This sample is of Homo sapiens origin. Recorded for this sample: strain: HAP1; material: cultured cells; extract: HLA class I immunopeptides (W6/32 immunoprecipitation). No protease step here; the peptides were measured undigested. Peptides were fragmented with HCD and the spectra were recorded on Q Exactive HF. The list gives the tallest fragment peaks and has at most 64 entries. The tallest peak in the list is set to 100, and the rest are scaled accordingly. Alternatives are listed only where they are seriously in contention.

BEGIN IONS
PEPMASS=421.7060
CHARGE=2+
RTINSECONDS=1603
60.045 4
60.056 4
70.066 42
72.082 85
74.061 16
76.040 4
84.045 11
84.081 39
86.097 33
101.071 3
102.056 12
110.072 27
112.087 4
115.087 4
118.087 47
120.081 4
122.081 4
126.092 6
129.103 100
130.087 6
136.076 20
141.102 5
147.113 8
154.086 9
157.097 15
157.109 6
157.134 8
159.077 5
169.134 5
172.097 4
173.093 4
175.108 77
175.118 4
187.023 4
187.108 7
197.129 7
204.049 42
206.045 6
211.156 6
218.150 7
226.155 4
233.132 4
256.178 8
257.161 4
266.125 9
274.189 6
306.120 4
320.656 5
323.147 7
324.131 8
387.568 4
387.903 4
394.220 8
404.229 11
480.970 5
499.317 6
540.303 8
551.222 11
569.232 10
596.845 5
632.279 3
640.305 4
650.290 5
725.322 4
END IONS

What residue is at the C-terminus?
Valine, symbol V.

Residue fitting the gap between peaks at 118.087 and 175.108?
A residue mass of 57.021, that of glycine (G), matches the observed gap of 57.021.

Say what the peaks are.
60.045: imm. S
72.082: imm. V
74.061: imm. T
84.045: imm. E-H2O
102.056: imm. E
110.072: imm. H
118.087: y1
157.097: y2-H2O
159.077: a2
175.108: y2
306.120: b3-H2O
324.131: b3
551.222: b6-H2O
569.232: b6
650.290: b7-H2O
725.322: b8

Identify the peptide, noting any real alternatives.
GEHSGTVGV (secure, 99%)